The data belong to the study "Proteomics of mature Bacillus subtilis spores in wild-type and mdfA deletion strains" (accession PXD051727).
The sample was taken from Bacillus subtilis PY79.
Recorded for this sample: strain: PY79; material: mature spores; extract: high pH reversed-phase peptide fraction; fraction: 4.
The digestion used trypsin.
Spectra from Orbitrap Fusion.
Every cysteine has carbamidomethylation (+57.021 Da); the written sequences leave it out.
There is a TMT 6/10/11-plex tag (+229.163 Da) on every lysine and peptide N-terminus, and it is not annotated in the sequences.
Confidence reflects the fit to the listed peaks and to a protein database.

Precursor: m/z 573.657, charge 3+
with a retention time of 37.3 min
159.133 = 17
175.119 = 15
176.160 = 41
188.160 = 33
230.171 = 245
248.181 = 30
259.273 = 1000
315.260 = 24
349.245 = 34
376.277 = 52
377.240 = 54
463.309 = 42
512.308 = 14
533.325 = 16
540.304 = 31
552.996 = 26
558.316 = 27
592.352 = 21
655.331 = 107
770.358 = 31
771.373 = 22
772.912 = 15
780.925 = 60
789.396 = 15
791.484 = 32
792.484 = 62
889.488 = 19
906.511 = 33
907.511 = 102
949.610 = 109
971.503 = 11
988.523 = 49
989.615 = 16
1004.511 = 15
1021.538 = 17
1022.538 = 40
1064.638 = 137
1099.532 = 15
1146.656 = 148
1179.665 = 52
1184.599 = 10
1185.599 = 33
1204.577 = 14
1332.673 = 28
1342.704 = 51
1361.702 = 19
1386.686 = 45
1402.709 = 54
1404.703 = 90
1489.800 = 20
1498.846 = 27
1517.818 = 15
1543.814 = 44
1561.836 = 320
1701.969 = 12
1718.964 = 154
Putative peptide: FYN[+0.9840]DKESK
Conf.: near certain, 99%
Other contenders: none
Modifications: deamidation on N3
Molecular formula: C70[13C]12H126N13[15N]3O23
Calculated mass: 1717.9495 Da
Share of listed intensity explained: 29%
Neutral mass: 1717.949 Da
Fragment matches:
230.171 → cleaved tag
349.245 → a1
376.277 → y1
377.240 → b1
463.309 → y2
512.308 → a2
540.304 → b2
592.352 → y3
655.331 → b3
770.358 → b4
949.610 → y4
1064.638 → y5
1179.665 → y6
1718.964 → precursor